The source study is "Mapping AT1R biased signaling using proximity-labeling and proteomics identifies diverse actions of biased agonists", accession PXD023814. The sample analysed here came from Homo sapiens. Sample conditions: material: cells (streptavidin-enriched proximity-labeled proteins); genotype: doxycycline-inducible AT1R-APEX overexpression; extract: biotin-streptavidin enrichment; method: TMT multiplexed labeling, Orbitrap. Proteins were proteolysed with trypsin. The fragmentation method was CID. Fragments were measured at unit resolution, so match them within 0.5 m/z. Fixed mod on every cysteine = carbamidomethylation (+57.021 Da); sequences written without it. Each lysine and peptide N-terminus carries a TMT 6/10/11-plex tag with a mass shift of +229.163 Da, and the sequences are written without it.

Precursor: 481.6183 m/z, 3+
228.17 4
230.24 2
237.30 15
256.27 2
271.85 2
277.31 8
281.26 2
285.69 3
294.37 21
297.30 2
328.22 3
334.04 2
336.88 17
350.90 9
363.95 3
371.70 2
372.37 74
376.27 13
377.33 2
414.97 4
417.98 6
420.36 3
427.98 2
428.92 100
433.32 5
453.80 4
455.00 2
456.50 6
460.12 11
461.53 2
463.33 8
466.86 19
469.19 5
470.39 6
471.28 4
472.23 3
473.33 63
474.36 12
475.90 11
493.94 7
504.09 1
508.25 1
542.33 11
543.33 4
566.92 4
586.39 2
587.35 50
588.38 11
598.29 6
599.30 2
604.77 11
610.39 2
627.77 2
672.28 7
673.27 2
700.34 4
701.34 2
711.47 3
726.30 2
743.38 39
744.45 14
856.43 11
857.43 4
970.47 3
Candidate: DQNLRNPK
Match probability: 50%
Alternatives: anything else (50%)
Annotation:
  376.27 y1+ +K
  473.33 y2+ +P
  743.38 y4+ +RN
  372.37 y4++
  700.34 b4+
  350.90 b4++
  237.30 y2++ or b2++
  294.37 y3++ or b3++
  428.92 y5++ or b5++
  587.35 y3+ or b3+
  856.43 b5+ or y5+
  475.90 precursor-H2O+++
  377.33 y1+ iso1
  474.36 y2+ iso1
  701.34 b4+ iso1
  744.45 y4+ iso1